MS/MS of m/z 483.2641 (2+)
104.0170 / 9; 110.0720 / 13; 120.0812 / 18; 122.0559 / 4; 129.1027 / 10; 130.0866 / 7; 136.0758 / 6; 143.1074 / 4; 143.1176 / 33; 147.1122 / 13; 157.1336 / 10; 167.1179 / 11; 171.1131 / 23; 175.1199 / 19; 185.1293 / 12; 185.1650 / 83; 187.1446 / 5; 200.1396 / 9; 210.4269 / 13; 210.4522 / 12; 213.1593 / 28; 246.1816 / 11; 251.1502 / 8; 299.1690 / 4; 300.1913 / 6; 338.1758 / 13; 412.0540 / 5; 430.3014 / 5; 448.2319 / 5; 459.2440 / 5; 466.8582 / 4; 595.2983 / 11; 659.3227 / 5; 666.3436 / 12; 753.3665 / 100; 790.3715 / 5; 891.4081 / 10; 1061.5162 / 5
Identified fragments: immonium F = 120.0812, y1 = 175.1199, a2 = 185.1650, b2 = 213.1593, b3 = 300.1913, y3 = 448.2319, y4 = 595.2983, y6 = 753.3665
Best match: VLSAFSWR - confident, 99%
Precursor mass error: +0.6 ppm; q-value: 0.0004; Protein match: Prephenate dehydratase (pheA, P21203); Location: 219-226; Observed mass: 964.514 Da; Order not fixed by the main ion series: V1-L2, S6-W7

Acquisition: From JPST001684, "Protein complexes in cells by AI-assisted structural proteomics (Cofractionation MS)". Biological source: Bacillus subtilis subsp. subtilis str. 168. Protein digestion was performed with trypsin. Note that the instrument was Q Exactive.